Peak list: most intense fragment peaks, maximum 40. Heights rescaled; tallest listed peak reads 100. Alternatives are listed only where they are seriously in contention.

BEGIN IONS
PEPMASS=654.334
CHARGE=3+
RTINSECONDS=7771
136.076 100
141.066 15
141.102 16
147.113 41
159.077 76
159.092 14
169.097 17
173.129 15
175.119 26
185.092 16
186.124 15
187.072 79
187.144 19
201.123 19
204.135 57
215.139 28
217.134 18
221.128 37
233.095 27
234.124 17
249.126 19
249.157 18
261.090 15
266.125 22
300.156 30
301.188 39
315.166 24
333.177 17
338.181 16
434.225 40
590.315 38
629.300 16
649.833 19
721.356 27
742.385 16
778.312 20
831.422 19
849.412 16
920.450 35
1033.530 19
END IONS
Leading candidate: DALYSIHQIAQMGVTEGK
Est. probability: 0.99
Competing matches: none
Modified residues: none
Formula: C85H137N23O28S
Intensity explained: 65%
Backbone bonds with an ion: 12 of 17
Species: Caenorhabditis elegans
Ions assigned:
- immonium Y, 136.076
- y1, 147.113
- a2, 159.077
- int SI-CO, 173.129
- y2-H2O, 186.124
- b2, 187.072
- int SI, 201.123
- y2, 204.135
- int HQ, 266.125
- b3, 300.156
- y3-H2O, 315.166
- y3, 333.177
- int SIH, 338.181
- y4, 434.225
- y6, 590.315
- y12 2+, 649.833
- y7, 721.356
- y15 2+, 831.422
- y8, 849.412
- y9, 920.450
- y10, 1033.530

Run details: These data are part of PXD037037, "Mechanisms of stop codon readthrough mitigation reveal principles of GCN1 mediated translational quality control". The study covers Caenorhabditis elegans and Homo sapiens. Digestion: trypsin. MS/MS on Q Exactive HF, fragmentation by HCD.